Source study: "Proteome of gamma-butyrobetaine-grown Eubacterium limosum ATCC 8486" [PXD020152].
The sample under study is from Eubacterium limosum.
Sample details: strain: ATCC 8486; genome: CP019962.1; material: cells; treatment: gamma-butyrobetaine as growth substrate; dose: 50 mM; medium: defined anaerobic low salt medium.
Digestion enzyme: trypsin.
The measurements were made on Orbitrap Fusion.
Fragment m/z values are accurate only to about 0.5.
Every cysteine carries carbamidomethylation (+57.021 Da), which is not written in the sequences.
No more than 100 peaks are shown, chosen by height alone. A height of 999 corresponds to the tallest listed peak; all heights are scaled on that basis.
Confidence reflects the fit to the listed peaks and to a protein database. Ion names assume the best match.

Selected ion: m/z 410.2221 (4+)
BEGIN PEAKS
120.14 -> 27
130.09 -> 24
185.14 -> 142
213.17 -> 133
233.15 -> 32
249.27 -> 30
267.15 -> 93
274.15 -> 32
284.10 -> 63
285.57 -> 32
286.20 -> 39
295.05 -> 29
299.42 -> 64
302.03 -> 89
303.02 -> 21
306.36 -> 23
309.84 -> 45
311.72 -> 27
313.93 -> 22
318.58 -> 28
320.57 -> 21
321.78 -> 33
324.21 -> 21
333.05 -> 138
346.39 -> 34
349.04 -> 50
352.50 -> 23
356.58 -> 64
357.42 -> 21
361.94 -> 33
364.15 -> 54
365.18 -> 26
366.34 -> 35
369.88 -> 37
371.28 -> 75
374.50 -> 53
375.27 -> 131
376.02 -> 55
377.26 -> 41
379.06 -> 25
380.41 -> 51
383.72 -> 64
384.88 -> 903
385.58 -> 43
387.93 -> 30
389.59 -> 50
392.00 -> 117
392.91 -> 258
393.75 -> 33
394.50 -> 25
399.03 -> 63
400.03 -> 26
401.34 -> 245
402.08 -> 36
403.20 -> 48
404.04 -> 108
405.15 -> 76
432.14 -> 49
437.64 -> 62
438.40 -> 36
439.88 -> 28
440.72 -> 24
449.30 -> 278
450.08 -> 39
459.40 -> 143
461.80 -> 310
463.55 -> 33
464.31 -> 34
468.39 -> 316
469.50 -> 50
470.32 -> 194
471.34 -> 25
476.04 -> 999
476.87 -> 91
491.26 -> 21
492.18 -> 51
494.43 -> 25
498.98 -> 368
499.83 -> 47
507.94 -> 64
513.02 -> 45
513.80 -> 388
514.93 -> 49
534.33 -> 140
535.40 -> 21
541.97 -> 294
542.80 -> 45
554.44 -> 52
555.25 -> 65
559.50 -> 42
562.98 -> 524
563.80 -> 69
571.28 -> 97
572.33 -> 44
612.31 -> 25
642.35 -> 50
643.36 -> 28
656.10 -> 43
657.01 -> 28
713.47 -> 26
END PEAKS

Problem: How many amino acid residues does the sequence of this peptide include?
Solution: Number of residues: 14.

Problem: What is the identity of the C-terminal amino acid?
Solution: Lysine (K)

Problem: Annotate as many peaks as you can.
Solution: 404.04 is y3, 392.91 is y6^2+, 449.30 is y7^2+, 498.98 is y8^2+, 333.05 is y8^3+, 534.33 is y9^2+, 562.98 is y10^2+, 476.04 is y12^3+, 513.80 is y13^3+, 213.17 is b2, 571.28 is b5, 185.14 is a2, 572.33 is b5 isotope

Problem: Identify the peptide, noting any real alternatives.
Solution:
  VLDWGAVLHQDKEK - 99%

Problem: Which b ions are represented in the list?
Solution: b2 and b5.

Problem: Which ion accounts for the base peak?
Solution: The peak at m/z 476.04 comes from y12^3+, that is, the last 12 residues (DWGAVLHQDKEK), charge 3+.

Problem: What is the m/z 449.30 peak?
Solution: What appears at m/z 449.30 is y7^2+, namely the last 7 residues (LHQDKEK), charge 2+.